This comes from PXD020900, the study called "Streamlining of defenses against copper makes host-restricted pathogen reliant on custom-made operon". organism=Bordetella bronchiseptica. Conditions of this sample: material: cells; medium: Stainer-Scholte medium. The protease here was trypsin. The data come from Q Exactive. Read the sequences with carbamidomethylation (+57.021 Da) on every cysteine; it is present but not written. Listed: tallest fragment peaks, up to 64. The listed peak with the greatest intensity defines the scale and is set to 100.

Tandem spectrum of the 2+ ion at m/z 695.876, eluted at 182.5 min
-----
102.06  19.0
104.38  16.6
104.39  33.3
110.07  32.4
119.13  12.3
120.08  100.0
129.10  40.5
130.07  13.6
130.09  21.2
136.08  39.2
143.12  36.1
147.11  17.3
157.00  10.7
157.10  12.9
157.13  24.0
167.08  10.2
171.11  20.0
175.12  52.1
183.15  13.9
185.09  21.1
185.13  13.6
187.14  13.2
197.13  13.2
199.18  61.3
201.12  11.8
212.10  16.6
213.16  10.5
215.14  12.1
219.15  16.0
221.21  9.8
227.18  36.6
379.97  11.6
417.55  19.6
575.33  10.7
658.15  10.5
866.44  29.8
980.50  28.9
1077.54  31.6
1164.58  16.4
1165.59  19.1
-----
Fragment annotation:
y1 +R	175.12
y4 +TWL	575.33
y7 +NYQ	980.50
y8 +P	1077.54
y9 +S	1164.58
b2 +LL	227.18
a2	199.18
imm(Y)	136.08
y9 iso1	1165.59
Plausible peptides:
  LLSPNYQTWLR - very high, 99%
PTMs: none | Molecular formula: C65H99N17O17 | Intensity explained: 32% | Cleavages seen: 5 of 10 | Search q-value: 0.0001 | Precursor neutral mass: 1389.737 Da | Residues whose order the peaks leave open: N5-Q7, T8-L10